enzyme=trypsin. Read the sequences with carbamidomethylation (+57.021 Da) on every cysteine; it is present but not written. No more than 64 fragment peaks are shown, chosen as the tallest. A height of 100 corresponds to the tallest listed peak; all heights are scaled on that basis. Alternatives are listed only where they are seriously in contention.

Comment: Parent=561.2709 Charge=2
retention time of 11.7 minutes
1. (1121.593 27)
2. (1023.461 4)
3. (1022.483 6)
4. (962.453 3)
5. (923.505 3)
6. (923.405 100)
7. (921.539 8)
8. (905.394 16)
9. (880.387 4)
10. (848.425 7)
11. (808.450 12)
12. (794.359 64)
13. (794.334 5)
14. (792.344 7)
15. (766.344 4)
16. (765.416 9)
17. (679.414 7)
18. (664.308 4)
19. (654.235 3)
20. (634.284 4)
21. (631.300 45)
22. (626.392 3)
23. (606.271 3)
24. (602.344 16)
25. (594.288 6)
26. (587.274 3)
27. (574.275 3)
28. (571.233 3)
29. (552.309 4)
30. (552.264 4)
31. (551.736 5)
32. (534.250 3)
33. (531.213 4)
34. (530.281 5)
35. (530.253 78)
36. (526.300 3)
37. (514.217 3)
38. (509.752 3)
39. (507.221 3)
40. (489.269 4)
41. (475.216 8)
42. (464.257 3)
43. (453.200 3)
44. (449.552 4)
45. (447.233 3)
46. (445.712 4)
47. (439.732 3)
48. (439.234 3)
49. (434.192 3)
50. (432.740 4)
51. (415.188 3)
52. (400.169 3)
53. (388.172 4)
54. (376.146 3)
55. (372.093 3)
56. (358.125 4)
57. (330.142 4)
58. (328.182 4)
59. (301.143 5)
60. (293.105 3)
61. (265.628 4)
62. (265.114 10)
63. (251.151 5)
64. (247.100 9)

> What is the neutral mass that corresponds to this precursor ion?
The value is 1120.527 Da, the product of (m/z − 1.00728) and 2.

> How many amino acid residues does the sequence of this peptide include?
Its length is 9 residues.

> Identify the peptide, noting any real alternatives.
VVEYTPEER
Match confidence: secure, 99%

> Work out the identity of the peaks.
530.25	y4
265.63	y4++
631.30	y5
794.36	y6
923.41	y7
1022.48	y8
328.18	b3
415.19	y3-H2O
905.39	y7-H2O
453.20	y7-H2O++
574.28	b5-H2O
552.26	p-H2O++
265.11	internal-YT